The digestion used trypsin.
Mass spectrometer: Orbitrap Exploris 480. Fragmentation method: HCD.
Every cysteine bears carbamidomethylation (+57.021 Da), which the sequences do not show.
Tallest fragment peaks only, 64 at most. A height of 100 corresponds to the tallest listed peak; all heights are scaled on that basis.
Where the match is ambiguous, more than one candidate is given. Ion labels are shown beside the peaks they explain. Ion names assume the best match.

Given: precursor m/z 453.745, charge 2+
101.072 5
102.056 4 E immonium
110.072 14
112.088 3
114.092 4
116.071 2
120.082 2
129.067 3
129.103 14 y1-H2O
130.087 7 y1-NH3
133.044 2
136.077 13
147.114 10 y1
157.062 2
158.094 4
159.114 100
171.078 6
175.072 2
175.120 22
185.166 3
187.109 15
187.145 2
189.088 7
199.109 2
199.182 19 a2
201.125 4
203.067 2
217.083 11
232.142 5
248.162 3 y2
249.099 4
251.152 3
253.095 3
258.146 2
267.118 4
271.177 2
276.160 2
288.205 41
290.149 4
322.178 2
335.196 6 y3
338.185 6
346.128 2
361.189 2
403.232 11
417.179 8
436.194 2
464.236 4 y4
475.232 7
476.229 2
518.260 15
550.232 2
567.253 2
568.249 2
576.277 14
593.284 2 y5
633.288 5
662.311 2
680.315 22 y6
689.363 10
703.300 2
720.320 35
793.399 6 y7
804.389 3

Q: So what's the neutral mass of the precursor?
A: The expression (m/z − 1.00728) × 2 evaluates to 905.475 Da.

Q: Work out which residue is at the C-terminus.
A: Lysine [K].

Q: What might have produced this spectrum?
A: IISEESTK, 0.99

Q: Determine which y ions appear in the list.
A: y1, y2, y3, y4, y5, y6 and y7.

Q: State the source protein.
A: Eukaryotic translation initiation factor 4 gamma 3-like (A0A8R2M8Z1), residues 697 to 704 (other genes whose proteins hold it: 1).